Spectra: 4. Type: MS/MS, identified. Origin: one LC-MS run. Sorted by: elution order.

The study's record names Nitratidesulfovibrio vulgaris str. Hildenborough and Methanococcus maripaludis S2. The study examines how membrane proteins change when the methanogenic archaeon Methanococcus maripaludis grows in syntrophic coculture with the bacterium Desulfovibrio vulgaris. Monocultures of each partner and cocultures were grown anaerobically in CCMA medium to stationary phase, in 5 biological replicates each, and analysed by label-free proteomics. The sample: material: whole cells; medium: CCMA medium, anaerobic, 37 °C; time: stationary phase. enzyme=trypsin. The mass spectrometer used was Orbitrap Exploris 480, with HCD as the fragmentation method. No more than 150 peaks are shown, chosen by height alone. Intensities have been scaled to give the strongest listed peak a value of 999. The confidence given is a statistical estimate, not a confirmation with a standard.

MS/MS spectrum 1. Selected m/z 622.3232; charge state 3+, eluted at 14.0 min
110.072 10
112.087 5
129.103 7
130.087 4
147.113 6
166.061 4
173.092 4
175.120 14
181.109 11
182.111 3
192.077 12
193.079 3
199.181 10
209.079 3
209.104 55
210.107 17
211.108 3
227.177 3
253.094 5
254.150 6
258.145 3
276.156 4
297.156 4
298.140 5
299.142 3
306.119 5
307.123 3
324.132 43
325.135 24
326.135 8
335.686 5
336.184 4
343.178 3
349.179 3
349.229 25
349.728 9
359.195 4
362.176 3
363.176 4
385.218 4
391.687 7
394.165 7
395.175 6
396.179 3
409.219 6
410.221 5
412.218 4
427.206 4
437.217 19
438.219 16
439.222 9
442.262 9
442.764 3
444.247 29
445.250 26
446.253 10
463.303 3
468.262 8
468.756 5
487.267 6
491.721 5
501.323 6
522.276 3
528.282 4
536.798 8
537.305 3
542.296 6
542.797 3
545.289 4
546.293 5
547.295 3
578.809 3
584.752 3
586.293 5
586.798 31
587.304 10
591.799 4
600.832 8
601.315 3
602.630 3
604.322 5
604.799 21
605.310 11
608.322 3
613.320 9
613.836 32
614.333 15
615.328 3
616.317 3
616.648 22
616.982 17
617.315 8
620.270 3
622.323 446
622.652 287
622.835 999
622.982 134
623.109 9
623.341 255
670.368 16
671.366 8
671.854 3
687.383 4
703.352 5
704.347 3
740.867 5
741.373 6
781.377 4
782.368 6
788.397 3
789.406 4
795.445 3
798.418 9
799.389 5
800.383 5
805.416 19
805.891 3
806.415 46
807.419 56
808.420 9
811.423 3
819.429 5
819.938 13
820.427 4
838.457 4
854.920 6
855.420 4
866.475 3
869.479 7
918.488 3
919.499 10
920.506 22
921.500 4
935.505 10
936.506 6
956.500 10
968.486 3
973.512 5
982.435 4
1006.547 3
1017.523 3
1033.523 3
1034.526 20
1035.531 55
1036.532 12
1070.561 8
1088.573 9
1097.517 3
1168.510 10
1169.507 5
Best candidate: RVEHMEAEADAVRVPR (99%)
Explained intensity: 6%
From protein: Phage shock protein A (pspA, Q726W8)
Location: 174-189
Fragment annotation: y6²⁺ (349.229) | p-NH3³⁺ (616.648) | p-NH3³⁺ M+1 (616.982) | y1 (175.120) | Imm-H (110.072) | b10 (1168.510) | y8²⁺ (442.262) | y6²⁺ M+1 (349.728) | p-NH3³⁺ M+2 (617.315) | b6²⁺ (391.687) | y10²⁺ (542.296) | y13²⁺ M+1 (741.373) | b6 (782.368) | y15²⁺ (854.920) | b8²⁺ (491.721) | Imm-R-NH3 (112.087) | y13²⁺ (740.867) | b10 M+1 (1169.507) | b8 (982.435) | y15²⁺ M+1 (855.420) | b7²⁺ (427.206) | b3 (385.218) | b4 (522.276) | y8²⁺ M+1 (442.764) | b10²⁺ (584.752) | y10²⁺ M+1 (542.797) | y7-NH3 (795.445) | y8-NH3 (866.475) | b14-H2O²⁺ (788.397) | p-H2O³⁺ (616.317) | b11²⁺ (620.270)
Likely also present: AHDLPYTPAEK [z=2] - y1 (147.113) | b2 (209.104) | y2 (276.156) | b3 (324.132) | y4 (444.247) | y5 (545.289) | y8 (918.488) | y9 (1033.523)

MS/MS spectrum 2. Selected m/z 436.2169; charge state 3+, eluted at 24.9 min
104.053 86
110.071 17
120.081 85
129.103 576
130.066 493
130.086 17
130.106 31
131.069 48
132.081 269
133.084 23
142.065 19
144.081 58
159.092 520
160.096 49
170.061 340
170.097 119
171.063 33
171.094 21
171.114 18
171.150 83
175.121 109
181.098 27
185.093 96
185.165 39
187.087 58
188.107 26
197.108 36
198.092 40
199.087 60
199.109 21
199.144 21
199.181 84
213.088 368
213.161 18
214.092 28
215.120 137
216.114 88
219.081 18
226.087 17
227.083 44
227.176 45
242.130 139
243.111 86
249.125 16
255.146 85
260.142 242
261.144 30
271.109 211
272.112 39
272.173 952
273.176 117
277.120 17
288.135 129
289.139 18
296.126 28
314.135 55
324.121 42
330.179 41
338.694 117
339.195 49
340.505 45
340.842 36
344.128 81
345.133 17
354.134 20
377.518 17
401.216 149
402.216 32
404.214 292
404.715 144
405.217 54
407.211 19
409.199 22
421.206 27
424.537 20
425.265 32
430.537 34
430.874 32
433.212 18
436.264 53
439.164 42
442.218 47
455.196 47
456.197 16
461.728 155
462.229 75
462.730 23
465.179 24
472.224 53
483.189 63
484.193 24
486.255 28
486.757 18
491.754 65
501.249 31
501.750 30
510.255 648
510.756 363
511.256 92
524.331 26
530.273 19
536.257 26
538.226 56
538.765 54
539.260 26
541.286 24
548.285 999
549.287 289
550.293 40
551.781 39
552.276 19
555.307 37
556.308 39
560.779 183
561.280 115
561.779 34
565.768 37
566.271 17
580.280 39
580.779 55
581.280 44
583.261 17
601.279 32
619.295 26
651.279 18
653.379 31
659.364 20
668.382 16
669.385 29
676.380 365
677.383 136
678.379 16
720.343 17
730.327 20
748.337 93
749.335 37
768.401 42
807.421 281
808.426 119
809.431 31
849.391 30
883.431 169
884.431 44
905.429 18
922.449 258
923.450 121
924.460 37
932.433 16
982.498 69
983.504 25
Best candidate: WTPDMKFEPR (99%)
Explained intensity: 64%
From protein: Oligopeptide/dipeptide ABC transporter, periplasmic oligopeptide/dipeptide-binding protein (DVU_0169, Q72FP4)
Location: 65-74
Fragment annotation: y4 (548.285) | y2 (272.173) | y8²⁺ (510.255) | Imm-W (159.092) | int. PD (213.088) | y5 (676.380) | y8²⁺ M+1 (510.756) | y6²⁺ (404.214) | y4 M+1 (549.287) | y6 (807.421) | y7 (922.449) | a2 (260.142) | y9²⁺ (560.779) | y7²⁺ (461.728) | y3 (401.216) | y6²⁺ M+1 (404.715) | y5 M+1 (677.383) | b2 (288.135) | y7 M+1 (923.450) | y6 M+1 (808.426) | y2 M+1 (273.176) | y5²⁺ (338.694) | y9²⁺ M+1 (561.280) | y1 (175.121) | int. PD-CO (185.093) | int. PDMKFE (748.337) | y8²⁺ M+2 (511.256) | Imm-M (104.053) | y2-NH3 (255.146) | Imm-F (120.081) | int. PDM (344.128) | y7²⁺ M+1 (462.229) | int. TPD (314.135) | int. KFE (405.217) | int. PDMK (472.224) | y5²⁺ M+1 (339.195) | Imm-W M+1 (160.096) | y8³⁺ (340.505) | y5-NH3²⁺ (330.179) | y4 M+2 (550.293) | int. PDMKFE M+1 (749.335) | y7 M+2 (924.460) | y8³⁺ M+1 (340.842) | p-NH3³⁺ (430.537) | y9²⁺ M+2 (561.779) | y3 M+1 (402.216) | p-NH3³⁺ M+1 (430.874) | y8-H2O²⁺ (501.249) | y6 M+2 (809.431) | a2 M+1 (261.144) | y8-H2O²⁺ M+1 (501.750) | int. PD M+1 (214.092) | int. TPD-H2O (296.126) | int. TP-H2O (181.098) | int. MKFE (536.257) | int. PDMKF (619.295) | y7²⁺ M+2 (462.730) | int. TP (199.109) | int. MKF (407.211) | y4-H2O (530.273) | b2 M+1 (289.139) | y7-NH3 (905.429) | int. TP-CO (171.114) | int. PDM M+1 (345.133) | int. FE (277.120) | int. FE-CO (249.125)
Likely also present: ILVVDDEVHIR [z=3] - b2 (227.176) | y3 (425.265) | y4 (524.331) | y5 (653.379) | y6 (768.401) | y7 (883.431) | y8 (982.498)

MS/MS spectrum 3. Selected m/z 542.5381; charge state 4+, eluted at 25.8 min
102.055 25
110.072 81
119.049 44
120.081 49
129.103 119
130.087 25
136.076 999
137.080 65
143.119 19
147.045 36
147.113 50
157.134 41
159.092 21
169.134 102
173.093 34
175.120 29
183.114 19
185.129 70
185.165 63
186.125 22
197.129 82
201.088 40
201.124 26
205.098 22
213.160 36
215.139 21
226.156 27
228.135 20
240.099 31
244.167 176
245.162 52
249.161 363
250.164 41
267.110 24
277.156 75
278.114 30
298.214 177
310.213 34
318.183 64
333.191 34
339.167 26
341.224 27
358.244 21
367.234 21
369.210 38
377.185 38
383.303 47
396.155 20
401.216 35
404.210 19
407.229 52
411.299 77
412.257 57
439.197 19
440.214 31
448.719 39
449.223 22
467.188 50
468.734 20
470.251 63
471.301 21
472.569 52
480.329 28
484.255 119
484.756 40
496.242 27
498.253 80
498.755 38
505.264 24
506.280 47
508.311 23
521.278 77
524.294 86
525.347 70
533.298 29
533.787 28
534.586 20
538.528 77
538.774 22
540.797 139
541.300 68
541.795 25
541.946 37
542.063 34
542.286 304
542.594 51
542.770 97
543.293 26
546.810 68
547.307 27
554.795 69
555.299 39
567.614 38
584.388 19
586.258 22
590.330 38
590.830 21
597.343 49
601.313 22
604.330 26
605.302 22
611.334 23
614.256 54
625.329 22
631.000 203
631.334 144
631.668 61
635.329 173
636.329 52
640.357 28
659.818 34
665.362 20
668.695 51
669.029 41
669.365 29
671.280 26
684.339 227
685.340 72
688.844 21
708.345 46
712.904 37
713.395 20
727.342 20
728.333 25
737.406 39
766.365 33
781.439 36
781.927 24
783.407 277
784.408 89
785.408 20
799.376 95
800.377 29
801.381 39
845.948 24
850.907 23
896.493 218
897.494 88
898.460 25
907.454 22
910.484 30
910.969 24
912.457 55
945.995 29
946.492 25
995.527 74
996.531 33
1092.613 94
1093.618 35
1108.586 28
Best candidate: YLAEEHFGKPVIVYNYPK (99%)
Explained intensity: 54%
From protein: Asparagine--tRNA ligase (asnS, Q72G53)
Location: 339-356
Fragment annotation: Imm-Y (136.076) | a2 (249.161) | y6 (783.407) | y5 (684.339) | y7 (896.493) | y16³⁺ (631.000) | y2 (244.167) | y16³⁺ M+1 (631.334) | y1-H2O (129.103) | int. PV-CO (169.134) | y9 (1092.613) | y6 M+1 (784.408) | y7 M+1 (897.494) | int. PV (197.129) | Imm-H (110.072) | y4 (521.278) | b2 (277.156) | y5 M+1 (685.340) | int. LA (185.129) | y9²⁺ (546.810) | Imm-Y M+1 (137.080) | int. VI-CO (185.165) | int. HFGK (470.251) | y16³⁺ M+2 (631.668) | y3 (407.229) | y17³⁺ (668.695) | int. AEEH (467.188) | y1 (147.113) | Imm-F (120.081) | y17³⁺ M+1 (669.029) | a2 M+1 (250.164) | int. LA-CO (157.134) | int. AE (201.088) | int. VYN (377.185) | y12²⁺ (712.904) | y13²⁺ (781.439) | int. VI (213.160) | y9 M+1 (1093.618) | int. AE-CO (173.093) | int. PVI (310.213) | int. FGK (333.191) | y15²⁺ (910.484) | int. YN (278.114) | y17³⁺ M+2 (669.365) | y16²⁺ (945.995) | y9²⁺ M+1 (547.307) | y2-H2O (226.156) | Imm-E (102.055) | y16²⁺ M+1 (946.492) | y1-NH3 (130.087) | int. EH (267.110) | y14²⁺ (845.948) | int. GK (186.125) | int. FG (205.098) | int. EEH (396.155) | y6 M+2 (785.408)

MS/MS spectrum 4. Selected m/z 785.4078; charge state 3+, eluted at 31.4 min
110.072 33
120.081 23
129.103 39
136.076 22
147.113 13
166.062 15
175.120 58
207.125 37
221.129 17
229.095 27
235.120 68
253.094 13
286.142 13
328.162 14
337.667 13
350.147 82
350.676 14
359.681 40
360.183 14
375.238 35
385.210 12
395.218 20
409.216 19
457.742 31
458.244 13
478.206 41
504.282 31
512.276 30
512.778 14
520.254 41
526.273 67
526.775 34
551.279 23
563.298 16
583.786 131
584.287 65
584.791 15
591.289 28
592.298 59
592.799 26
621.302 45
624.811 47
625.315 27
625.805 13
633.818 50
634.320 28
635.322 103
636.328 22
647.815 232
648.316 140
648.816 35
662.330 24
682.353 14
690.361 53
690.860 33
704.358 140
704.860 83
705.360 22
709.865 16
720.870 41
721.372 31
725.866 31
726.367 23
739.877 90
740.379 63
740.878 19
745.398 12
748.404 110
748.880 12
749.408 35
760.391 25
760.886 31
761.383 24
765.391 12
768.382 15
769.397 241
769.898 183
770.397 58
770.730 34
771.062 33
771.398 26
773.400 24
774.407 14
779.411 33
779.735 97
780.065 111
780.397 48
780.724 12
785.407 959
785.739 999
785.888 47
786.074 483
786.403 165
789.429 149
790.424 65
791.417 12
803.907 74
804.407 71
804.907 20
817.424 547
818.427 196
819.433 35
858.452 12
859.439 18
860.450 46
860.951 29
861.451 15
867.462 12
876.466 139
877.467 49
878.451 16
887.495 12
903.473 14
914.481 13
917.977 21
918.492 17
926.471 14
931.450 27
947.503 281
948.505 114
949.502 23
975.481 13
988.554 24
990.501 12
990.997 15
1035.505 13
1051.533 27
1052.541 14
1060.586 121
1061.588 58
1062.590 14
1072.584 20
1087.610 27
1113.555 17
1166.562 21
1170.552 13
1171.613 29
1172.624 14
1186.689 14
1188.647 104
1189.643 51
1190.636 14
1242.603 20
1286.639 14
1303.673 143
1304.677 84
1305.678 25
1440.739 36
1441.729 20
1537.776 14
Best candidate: TFRDTPVPHDQLAQIMETVR (99%)
Explained intensity: 86%
From protein: Nitroreductase family protein (DVU_1220, Q72CR3)
Location: 96-115
Fragment annotation: p³⁺ M+1 (785.739) | p³⁺ (785.407) | b7 (817.424) | p³⁺ M+2 (786.074) | y8 (947.503) | y13²⁺ (769.397) | b11²⁺ (647.815) | b7 M+1 (818.427) | y13²⁺ M+1 (769.898) | p³⁺ M+3 (786.403) | a7 (789.429) | y11 (1303.673) | b12²⁺ (704.358) | b11²⁺ M+1 (648.316) | y7 (876.466) | b10²⁺ (583.786) | y9 (1060.586) | y8 M+1 (948.505) | p-NH3³⁺ M+1 (780.065) | y6 (748.404) | y10 (1188.647) | y5 (635.322) | p-NH3³⁺ (779.735) | b13²⁺ (739.877) | y11 M+1 (1304.677) | b12²⁺ M+1 (704.860) | int. PHD (350.147) | b14²⁺ (803.907) | b14²⁺ M+1 (804.407) | int. PH (235.120) | b9²⁺ (526.273) | b10²⁺ M+1 (584.287) | b13²⁺ M+1 (740.379) | y1 (175.120) | y9 M+1 (1061.588) | y13²⁺ M+2 (770.397) | y10 M+1 (1189.643) | y7 M+1 (877.467) | p-NH3³⁺ M+2 (780.397) | b15²⁺ (860.450) | b5 (621.302) | int. PHDQ (478.206) | b4 (520.254) | y12²⁺ (720.870) | b6²⁺ (359.681) | int. PH-CO (207.125) | y12 (1440.739) | b7 M+2 (819.433) | y6 M+1 (749.408) | y3 (375.238) | b11²⁺ M+2 (648.816) | b9²⁺ M+1 (526.775) | Imm-H (110.072) | y4 (504.282) | y12²⁺ M+1 (721.372) | y13-NH3²⁺ (760.886) | b8²⁺ (457.742) | y10-NH3 (1171.613) | b15²⁺ M+1 (860.951) | int. PHDQL (591.289) | b9 (1051.533) | y13-H2O²⁺ (760.391) | y11 M+2 (1305.678) | int. PHDQLA (662.330) | y13-NH3²⁺ M+1 (761.383) | y8 M+2 (949.502) | Imm-F (120.081) | b12²⁺ M+2 (705.360) | y5 M+1 (636.328) | y16²⁺ (917.977) | b10 (1166.562) | b14²⁺ M+2 (804.907) | b7²⁺ (409.216) | b13²⁺ M+2 (740.878) | y7-NH3 (859.439) | a2 (221.129) | b15²⁺ M+2 (861.451) | b10²⁺ M+2 (584.791) | y9 M+2 (1062.590) | y13 (1537.776) | b9 M+1 (1052.541) | y10-NH3 M+1 (1172.624) | b6²⁺ M+1 (360.183) | y11-NH3 (1286.639) | b6-H2O²⁺ (350.676) | b8²⁺ M+1 (458.244) | b8 (914.481) | int. HD (253.094) | y7-H2O (858.452) | y15²⁺ (867.462)